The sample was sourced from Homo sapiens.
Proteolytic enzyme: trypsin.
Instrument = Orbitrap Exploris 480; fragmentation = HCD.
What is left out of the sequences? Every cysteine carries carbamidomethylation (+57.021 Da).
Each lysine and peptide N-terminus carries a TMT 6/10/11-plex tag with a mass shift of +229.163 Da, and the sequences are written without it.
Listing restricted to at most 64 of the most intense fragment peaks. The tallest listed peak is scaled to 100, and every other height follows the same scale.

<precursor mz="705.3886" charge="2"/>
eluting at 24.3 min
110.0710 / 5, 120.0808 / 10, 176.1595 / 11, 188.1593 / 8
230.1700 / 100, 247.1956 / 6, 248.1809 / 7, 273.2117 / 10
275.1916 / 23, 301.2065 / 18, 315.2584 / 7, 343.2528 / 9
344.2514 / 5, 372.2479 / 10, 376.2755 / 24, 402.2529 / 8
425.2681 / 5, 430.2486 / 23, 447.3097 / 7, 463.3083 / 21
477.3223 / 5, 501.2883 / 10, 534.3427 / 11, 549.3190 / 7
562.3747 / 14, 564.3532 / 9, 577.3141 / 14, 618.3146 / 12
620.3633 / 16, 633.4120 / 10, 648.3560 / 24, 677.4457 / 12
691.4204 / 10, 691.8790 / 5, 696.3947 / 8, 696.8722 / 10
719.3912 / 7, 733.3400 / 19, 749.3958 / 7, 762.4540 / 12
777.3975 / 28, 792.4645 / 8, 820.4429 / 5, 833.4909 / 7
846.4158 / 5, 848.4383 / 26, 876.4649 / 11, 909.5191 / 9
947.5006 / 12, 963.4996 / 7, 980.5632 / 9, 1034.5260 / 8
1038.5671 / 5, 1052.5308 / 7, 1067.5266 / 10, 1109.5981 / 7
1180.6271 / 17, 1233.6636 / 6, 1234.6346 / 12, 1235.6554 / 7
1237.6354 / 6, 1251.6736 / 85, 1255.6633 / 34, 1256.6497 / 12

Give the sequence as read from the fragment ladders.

With a charge of 2+, the precursor at m/z 705.3886 amounts to 1408.763 Da as a neutral molecule.

We read the y series from the C-terminus, starting from water plus a proton (19.018):
y1 376.2755: +357.2577 = K(+229.16)
y2 477.3223: +101.0468 = T
y3 564.3532: +87.0309 = S
y4 677.4457: +113.0925 = L/I
y5 792.4645: +115.0188 = a gap consistent with D
y7 1067.5266: +275.0621 = possibly C(+57.02) + D (order not shown)
Remaining mass between the last y ion and MH+: 342.24 = L/I with the terminal +229.16

With a proton (1.007) as the starting point, the b ladder from the N-terminus reads:
b1 343.2528: +342.2455 = L/I with the terminal +229.16
b3 618.3146: +275.0618 = possibly C(+57.02) + D (order not shown)
b4 733.3400: +115.0254 = a gap consistent with D
b5 846.4158: +113.0758 = L/I
How far from the last b ion to MH+ minus water? 545.34 = residues left unassigned

So far the sequence reads L<275.0618><115.0254>LSTK, with masses in place of the unread parts. L = Leu or Ile.

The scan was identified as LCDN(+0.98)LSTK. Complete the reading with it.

Gap 275.0618 -> C(+57.02)D (275.058)
Gap 115.0254 -> N(+0.98) (115.027)
Peptide mass: 1408.764 Da (calculated).

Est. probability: 0.99
Assignments: 230.1700 (cleaved tag), 376.2755 (y1), 733.3400 (b4), 677.4457 (y4), 618.3146 (b3), 1067.5266 (y7), 696.8722 (prec-NH3 2+), 343.2528 (b1), 564.3532 (y3), 792.4645 (y5), 696.3947 (prec-H2O 2+), 315.2584 (a1), 846.4158 (b5), 477.3223 (y2)